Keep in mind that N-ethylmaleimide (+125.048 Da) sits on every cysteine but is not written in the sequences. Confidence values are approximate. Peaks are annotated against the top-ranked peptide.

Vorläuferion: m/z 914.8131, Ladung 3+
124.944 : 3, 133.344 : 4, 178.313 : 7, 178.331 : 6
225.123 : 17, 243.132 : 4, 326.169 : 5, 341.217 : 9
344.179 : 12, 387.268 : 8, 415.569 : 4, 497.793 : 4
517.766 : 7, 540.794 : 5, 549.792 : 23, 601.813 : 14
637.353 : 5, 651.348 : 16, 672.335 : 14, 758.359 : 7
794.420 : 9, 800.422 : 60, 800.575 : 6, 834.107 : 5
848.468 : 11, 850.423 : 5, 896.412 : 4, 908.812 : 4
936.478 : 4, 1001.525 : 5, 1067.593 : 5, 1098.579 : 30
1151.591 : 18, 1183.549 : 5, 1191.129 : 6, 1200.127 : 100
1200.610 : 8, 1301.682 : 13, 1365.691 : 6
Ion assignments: [(341.217, "y3 +PPK"), (1001.525, "y10"), (1098.579, "y11 +P"), (549.792, "y11²⁺"), (1151.591, "y24²⁺"), (1200.127, "y25²⁺ +P"), (834.107, "y26³⁺ +T"), (243.132, "b2 +[Acetyl]-SL"), (344.179, "b3 +T"), (800.422, "y8-NH3"), (540.794, "y11-H2O²⁺"), (1191.129, "y25-H2O²⁺"), (225.123, "b2-H2O"), (326.169, "b3-H2O"), (908.812, "p-H2O³⁺")]
Candidates, best first:
#1 [Acetyl]-SLTPPAASLTATHSPAVPPSSSSSKPPK: toss-up

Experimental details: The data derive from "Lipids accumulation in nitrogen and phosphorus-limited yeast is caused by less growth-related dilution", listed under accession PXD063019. The study's record names Yarrowia lipolytica and Rhodotorula toruloides. Sample conditions: strain: IFO0880; material: cells; method: label-free data-dependent acquisition, Orbitrap Fusion Lumos. For digestion, trypsin was used. How were the ions fragmented? By HCD.